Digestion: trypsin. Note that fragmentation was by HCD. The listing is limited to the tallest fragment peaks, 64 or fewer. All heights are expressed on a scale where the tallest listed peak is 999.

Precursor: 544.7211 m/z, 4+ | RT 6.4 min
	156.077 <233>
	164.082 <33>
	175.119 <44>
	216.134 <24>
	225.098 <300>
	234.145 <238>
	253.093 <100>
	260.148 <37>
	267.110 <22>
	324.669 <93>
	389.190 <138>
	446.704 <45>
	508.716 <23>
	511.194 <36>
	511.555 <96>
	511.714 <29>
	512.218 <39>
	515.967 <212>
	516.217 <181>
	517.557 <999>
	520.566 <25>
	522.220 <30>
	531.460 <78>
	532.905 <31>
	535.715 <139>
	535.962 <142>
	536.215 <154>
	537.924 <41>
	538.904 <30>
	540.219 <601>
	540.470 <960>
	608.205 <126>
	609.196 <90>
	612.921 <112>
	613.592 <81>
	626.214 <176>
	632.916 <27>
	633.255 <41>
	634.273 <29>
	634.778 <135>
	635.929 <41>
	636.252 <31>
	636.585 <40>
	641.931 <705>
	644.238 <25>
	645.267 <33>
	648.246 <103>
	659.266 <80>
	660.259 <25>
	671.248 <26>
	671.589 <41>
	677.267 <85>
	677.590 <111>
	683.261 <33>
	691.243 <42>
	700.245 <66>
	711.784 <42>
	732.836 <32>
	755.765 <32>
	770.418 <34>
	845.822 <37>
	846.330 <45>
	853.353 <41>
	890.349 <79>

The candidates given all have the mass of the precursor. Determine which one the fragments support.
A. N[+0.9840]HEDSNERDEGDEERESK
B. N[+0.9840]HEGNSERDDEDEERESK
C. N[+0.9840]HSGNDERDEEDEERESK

Candidate C.

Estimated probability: 0.98
Peak labels: 216.134 = y2-H2O; 225.098 = a2; 234.145 = y2; 253.093 = b2; 260.148 = y4^2; 324.669 = y5^2; 389.190 = y6^2; 446.704 = y7^2; 511.194 = b5; 515.967 = y17^4; 516.217 = y17^4+i; 517.557 = y12^3; 540.219 = precursor-H2O^4; 540.470 = precursor-NH3^4; 608.205 = b6-H2O; 609.196 = b6-NH3; 612.921 = y15^3; 626.214 = b6; 633.255 = y10^2; 641.931 = y16^3; 648.246 = b16^3; 691.243 = b12-H2O^2; 755.765 = b13-H2O^2